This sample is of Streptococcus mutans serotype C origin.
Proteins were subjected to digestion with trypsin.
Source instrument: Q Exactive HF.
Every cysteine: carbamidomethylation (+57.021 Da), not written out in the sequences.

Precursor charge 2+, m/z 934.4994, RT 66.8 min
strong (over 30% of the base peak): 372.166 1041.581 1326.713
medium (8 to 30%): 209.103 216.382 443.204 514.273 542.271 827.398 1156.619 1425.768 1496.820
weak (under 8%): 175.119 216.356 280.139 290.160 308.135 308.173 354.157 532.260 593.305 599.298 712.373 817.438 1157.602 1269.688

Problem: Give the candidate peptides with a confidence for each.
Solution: YAHAVGLDPVSIIHGYR
Confidence in the match: probable

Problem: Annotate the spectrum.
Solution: y1 at 175.119, internal-AH at 209.103, internal-AHA at 280.139, internal-HAV at 308.173, b3-H2O at 354.157, b3 at 372.166, b4 at 443.204, a5 at 514.273, y4 at 532.260, b5 at 542.271, b6 at 599.298, b7 at 712.373, y15++ at 817.438, b8 at 827.398, y9 at 1041.581, y10 at 1156.619, y11 at 1269.688, y12 at 1326.713, y13 at 1425.768, y14 at 1496.820

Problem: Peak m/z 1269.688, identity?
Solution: m/z 1269.688: y11, the last 11 residues (LDPVSIIHGYR), charge 1+.

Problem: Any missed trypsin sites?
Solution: Missed sites: 0.